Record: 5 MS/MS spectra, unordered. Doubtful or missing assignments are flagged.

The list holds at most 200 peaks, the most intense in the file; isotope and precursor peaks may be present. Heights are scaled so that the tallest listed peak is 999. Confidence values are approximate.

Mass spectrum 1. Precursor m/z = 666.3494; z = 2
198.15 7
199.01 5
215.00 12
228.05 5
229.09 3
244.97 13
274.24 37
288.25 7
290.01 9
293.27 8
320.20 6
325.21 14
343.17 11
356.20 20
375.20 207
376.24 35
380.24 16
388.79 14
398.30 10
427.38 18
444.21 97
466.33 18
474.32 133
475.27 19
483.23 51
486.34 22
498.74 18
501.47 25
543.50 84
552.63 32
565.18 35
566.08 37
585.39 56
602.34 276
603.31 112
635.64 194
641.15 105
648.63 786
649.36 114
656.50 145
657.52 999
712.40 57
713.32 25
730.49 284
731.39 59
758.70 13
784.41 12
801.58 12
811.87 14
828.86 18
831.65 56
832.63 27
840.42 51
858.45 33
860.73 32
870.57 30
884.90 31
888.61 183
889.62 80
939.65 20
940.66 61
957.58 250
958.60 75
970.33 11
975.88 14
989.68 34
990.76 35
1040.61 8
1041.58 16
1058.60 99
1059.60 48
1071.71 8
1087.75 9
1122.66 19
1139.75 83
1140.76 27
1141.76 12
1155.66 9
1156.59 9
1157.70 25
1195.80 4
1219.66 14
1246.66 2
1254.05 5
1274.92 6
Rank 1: (+27.99)-VTNTGTGAQVTVR
Assignment confidence: 0.75
Alternatives: VT(+27.99)NTGTGAQVTVR - 0.10
Localization is not certain.
Assignments for the first candidate: y2 274.24 | y3 375.20 | y3 M+1 376.24 | b4 444.21 | y4 474.32 | y4 M+1 475.27 | b5-18 483.23 | y10-18^2+ 486.34 | b5 501.47 | y11-18^2+ 543.50 | y11^2+ 552.63 | y5 or b6 602.34 | y6-17 656.50 | precursor-18^2+ 657.52 | y7 or b8 730.49 | y8 831.65 | y8 M+1 832.63 | b9-18 840.42 | b9 858.45 | y9-18 870.57 | y9 888.61 | y9 M+1 889.62 | b10-18 939.65 | b10-17 940.66 | b10 957.58 | b10 M+1 958.60 | y10 989.68 | b11 1058.60 | b11 M+1 1059.60 | b12-18 1139.75 | b12 1157.70

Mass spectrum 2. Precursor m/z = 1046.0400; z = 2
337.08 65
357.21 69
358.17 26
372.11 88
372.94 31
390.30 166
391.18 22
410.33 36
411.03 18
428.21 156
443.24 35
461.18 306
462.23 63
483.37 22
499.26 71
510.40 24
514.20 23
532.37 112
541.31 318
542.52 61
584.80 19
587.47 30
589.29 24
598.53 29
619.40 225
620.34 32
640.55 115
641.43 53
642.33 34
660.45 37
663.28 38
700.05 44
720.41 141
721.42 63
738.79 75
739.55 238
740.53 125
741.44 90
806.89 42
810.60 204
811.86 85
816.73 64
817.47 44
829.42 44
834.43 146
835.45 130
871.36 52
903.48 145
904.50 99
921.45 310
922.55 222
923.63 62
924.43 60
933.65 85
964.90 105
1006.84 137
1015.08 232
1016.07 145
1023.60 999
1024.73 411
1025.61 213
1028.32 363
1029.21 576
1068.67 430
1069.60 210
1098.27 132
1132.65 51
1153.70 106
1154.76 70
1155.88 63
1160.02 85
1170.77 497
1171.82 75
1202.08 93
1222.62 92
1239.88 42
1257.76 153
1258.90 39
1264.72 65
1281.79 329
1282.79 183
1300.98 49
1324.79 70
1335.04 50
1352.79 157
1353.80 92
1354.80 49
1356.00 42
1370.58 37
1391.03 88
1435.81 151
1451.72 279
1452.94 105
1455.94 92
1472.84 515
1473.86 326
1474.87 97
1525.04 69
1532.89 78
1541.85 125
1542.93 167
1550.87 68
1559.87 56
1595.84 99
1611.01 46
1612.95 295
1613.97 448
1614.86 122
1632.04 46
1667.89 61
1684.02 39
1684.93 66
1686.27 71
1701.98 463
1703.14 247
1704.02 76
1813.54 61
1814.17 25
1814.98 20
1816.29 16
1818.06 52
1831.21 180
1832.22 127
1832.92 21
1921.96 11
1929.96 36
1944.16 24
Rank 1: (+27.99)-SQIALVVANVFSNTSAAENK
Assignment confidence: 0.90
Calculated monoisotopic mass: 2090.0644 Da
Bond coverage: 15 of 19
Assignments: b3 357.21 | y3 390.30 | y3 M+1 391.18 | b4-18 410.33 | b4 428.21 | y4-18 443.24 | y4 461.18 | y4 M+1 462.23 | y5 532.37 | b5 541.31 | y6 619.40 | y6 M+1 620.34 | b6 640.55 | y7 720.41 | b7 739.55 | b7 M+1 740.53 | b8 810.60 | y8-17 817.47 | y8 834.43 | y9-18 903.48 | y9 921.45 | y9 M+1 922.55 | b10 1023.60 | b10 M+1 1024.73 | y10 1068.67 | y10 M+1 1069.60 | b11-17 1153.70 | b11-17 M+1 1154.76 | b11 1170.77 | b11 M+1 1171.82 | b12-18 1239.88 | b12 1257.76 | b12 M+1 1258.90 | y12-17 1264.72 | y12 1281.79 | y12 M+1 1282.79 | y13 1352.79 | y14 1451.72 | b14-17 1455.94 | b14 1472.84 | b14 M+1 1473.86 | y15-18 1532.89 | b15-18 1541.85 | b15-17 1542.93 | y15 1550.87 | b15 1559.87 | b16-18 1612.95 | b16-17 1613.97 | b16-17 M+1 1614.86 | b17-18 1684.02 | b17-17 1684.93 | b17 1701.98 | b17 M+1 1703.14 | b18 1831.21 | b18 M+1 1832.22

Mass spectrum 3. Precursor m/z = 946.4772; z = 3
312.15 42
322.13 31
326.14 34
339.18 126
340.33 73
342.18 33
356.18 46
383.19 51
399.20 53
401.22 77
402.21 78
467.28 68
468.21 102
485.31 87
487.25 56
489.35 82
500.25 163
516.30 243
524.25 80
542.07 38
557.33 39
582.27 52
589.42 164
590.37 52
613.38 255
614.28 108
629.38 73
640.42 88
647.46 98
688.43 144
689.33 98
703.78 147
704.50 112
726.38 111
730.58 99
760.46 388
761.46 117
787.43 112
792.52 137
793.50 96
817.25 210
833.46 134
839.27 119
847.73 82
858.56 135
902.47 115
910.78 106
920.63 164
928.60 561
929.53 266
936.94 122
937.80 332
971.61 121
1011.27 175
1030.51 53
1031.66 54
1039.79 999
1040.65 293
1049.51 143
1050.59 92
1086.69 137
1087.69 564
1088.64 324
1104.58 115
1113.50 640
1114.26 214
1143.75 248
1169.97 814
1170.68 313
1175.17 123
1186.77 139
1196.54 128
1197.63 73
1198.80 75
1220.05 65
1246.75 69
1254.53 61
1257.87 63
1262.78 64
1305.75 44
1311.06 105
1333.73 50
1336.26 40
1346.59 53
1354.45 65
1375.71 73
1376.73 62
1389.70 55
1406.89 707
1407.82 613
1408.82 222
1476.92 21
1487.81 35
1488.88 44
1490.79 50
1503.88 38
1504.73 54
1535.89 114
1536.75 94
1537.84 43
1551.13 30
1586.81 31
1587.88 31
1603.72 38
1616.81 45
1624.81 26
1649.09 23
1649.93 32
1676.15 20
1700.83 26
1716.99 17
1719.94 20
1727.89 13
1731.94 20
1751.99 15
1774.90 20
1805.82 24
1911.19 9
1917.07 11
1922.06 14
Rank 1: AAEEVIFGEPEVTTGAAGDLQQITGLAK with a sodium ion in place of a proton (+21.982 Da) (unlocalised)
Assignment confidence: 0.40
Assignments: b4-18 383.19 | b4 401.22 | y5 489.35 | b5 500.25 | b6 613.38 | b6 M+1 614.28 | b12^2+ 647.46 | y7 730.58 | b7 760.46 | b7 M+1 761.46 | y8 858.56 | y9 971.61 | y20^2+ 1011.27 | y21^2+ 1039.79 | y10 1086.69 | y22^2+ 1113.50 | y11 1143.75 | y23^2+ 1169.97 | b23^2+ 1175.17 | b26^2+ 1311.06 | b18 1751.99

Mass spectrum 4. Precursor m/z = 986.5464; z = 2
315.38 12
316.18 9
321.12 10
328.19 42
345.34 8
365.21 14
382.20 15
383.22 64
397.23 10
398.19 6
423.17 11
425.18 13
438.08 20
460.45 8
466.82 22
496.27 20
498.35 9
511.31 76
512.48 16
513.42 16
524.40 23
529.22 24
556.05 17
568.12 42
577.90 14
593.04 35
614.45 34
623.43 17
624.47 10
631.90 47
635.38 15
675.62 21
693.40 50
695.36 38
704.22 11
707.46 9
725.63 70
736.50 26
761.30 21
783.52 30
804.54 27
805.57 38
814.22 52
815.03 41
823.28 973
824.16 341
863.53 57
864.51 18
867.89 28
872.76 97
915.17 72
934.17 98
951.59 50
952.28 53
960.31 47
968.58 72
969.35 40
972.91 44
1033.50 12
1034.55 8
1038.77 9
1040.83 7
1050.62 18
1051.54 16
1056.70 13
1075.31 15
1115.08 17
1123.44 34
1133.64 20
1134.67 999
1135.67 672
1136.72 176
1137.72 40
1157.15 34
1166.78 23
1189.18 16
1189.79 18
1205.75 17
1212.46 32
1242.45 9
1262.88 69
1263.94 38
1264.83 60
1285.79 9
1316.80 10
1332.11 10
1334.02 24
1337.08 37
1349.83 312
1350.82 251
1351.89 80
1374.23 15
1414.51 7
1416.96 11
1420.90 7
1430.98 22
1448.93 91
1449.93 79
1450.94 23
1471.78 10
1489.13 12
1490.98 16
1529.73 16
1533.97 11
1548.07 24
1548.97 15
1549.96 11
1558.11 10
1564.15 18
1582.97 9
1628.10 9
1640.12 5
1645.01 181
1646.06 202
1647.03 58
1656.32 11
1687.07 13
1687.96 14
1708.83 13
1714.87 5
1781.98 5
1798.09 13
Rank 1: (+27.99)-SLVPVVSKPSSGLSFGNIR
Assignment confidence: 0.70
Alternatives: S(+27.99)LVPVVSKPSSGLSFGNIR - 0.20
Localization is not certain.
Assignments for the first candidate: b3 328.19 | b5 524.40 | y11^2+ 568.12 | y6 693.40 | y16^2+ 823.28 | y8 863.53 | y8 M+1 864.51 | y17^2+ 872.76 | y11 1134.67 | y11 M+1 1135.67 | b12 1166.78 | y13 1349.83 | y13 M+1 1350.82 | y14-18 1430.98 | y14 1448.93 | y14 M+1 1449.93 | y15 1548.07 | y15 M+1 1548.97 | y16 1645.01 | y16 M+1 1646.06

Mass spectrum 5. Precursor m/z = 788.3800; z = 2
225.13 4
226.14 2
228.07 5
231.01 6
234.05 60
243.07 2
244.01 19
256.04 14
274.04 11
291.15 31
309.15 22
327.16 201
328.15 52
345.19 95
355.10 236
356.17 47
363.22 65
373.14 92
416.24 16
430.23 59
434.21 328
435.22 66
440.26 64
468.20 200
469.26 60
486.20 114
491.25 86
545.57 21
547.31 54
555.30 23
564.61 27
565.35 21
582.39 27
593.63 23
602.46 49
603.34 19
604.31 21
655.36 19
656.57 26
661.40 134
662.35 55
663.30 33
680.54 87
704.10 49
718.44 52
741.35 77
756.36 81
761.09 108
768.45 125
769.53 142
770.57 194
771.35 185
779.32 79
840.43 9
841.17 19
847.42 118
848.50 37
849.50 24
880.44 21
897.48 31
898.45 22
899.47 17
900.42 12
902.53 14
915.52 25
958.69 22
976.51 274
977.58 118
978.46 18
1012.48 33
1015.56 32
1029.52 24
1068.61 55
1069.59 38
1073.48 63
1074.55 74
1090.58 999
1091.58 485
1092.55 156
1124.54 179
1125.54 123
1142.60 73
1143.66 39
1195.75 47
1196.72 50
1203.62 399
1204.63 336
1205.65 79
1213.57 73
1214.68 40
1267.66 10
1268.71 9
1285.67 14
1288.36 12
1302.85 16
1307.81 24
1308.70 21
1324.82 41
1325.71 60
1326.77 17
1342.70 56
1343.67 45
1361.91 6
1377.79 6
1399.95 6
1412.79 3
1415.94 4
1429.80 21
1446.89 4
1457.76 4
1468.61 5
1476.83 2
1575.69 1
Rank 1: ESGVINEE(+57.02)NIAESK
Assignment confidence: 0.40
Alternatives: ESGVINE(+57.02)ENIAESK - 0.35
Localization is not certain.
Assignments for the first candidate: y2 234.05 | a4 or y3-18 345.19 | b4-18 355.10 | y3 363.22 | b4 373.14 | y4 434.21 | y4 M+1 435.22 | b5-18 468.20 | b5 486.20 | y5 547.31 | b6-18 582.39 | y10^2+ 602.46 | y6 661.40 | y6 M+1 662.35 | y12^2+ 680.54 | y7 847.42 | y7 M+1 848.50 | b8-18 897.48 | b8 915.52 | y8 976.51 | y8 M+1 977.58 | b9-17 1012.48 | b9 1029.52 | y9-17 1073.48 | y9 1090.58 | y9 M+1 1091.58 | b10-18 1124.54 | b10 1142.60 | b10 M+1 1143.66 | y10 1203.62 | y10 M+1 1204.63 | b11 1213.57 | b11 M+1 1214.68 | b12-17 1325.71 | b12-17 M+1 1326.77

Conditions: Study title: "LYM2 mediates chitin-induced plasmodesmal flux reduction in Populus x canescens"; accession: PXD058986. The material is from Populus tremula x Populus alba. The peptides result from digestion with trypsin. Instrument: LTQ Orbitrap Velos. Expect fragment mass errors of up to 0.5 m/z.